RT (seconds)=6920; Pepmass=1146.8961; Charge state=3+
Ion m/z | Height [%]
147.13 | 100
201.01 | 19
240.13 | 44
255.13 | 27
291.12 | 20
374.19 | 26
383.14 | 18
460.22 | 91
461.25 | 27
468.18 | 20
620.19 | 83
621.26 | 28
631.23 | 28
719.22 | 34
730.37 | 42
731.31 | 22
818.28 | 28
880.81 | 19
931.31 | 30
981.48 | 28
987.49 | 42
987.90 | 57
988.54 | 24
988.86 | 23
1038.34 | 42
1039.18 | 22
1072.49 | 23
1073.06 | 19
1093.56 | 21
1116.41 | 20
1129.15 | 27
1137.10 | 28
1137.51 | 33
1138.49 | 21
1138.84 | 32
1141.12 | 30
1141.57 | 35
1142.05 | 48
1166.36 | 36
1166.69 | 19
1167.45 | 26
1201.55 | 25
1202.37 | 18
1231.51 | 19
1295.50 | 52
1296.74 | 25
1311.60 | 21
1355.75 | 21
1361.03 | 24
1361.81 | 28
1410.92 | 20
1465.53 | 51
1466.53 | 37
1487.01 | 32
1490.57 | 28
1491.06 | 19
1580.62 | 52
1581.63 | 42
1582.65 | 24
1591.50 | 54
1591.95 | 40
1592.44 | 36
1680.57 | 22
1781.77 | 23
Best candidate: KEPLYVGVDDDKEVATVDGLEQGYVVC[Carbamidomethyl]PSEK, probability 99%
Elemental formula: C150H236N36O54S
Theoretical neutral mass: 3437.6548 Da
Mass error: +3.4 ppm
Matched intensity: 61%
Bond coverage: 18 of 30
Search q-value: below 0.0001
Taxon: Mus musculus
Neutral mass: 3437.666 Da
Fragment matches:
y1 147.13
y4 460.22
y5 620.19
b18^2 987.90
y29^2 1591.50
y14 1580.62
y11 1295.50
y13 1465.53
b2-H2O 240.13
y14 isotope 1581.63
y9 1038.34
b6 730.37
y13 isotope 1466.53
y10 1166.36
y6 719.22
b21^2 1137.51
precursor-H2O^3 1141.12
y8 981.48
y7 818.28
b27^2 1490.57
b5 631.23
y5 isotope 621.26
y4 isotope 461.25
b22^2 1201.55
b25^2 1361.03
b20^2 1072.49
b6 isotope 731.31
y9 isotope 1039.18
b24^2 1311.60
b4 468.18
b10 1116.41
b11 1231.51
b16^2 880.81

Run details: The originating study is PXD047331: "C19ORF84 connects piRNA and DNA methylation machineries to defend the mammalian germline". The sample originates from Mus musculus. Protease used: trypsin. Spectra were acquired by HCD fragmentation; the instrument was Orbitrap Fusion Lumos. Fragment tolerance: 0.5 m/z.